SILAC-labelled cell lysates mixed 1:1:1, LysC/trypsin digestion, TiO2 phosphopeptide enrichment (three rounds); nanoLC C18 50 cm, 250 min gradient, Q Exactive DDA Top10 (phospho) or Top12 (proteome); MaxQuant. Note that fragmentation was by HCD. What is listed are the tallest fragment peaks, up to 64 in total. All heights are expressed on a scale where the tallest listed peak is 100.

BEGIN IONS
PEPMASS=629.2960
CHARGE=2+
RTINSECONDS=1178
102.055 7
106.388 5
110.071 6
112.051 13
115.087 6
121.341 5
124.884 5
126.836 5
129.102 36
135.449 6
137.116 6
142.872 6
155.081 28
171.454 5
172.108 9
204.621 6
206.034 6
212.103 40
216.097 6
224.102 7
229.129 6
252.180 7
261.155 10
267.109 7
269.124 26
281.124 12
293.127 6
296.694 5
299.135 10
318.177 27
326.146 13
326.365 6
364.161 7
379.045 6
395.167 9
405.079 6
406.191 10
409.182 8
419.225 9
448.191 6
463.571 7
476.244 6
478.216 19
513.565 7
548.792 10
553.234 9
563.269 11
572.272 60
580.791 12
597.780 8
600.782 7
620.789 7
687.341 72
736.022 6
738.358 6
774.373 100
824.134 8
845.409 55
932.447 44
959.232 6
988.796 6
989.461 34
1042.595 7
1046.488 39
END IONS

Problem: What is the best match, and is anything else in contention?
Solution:
#1 GGPGGSASGPGGTGGGK, probability 99%

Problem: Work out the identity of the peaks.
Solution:
ion	m/z
y10	774.373
y9	687.341
y15++	572.272
y11	845.409
y12	932.447
b3	212.103
y14	1046.488
y1-H2O	129.102
y13	989.461
internal GP	155.081
y4	318.177
b4	269.124
b5	326.146
y15-H2O++	563.269
y3	261.155
internal PGGS	299.135
y5	419.225
b6-H2O	395.167
b8-H2O	553.234
y16++	600.782
y6	476.244
internal GSA	216.097

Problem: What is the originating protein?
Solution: Glycogen synthase kinase-3 alpha (GSK3A, P49840), residues 34 to 50.

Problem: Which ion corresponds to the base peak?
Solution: The peak at m/z 774.373 is assigned to y10, which represents the last 10 residues (SGPGGTGGGK), charge 1+.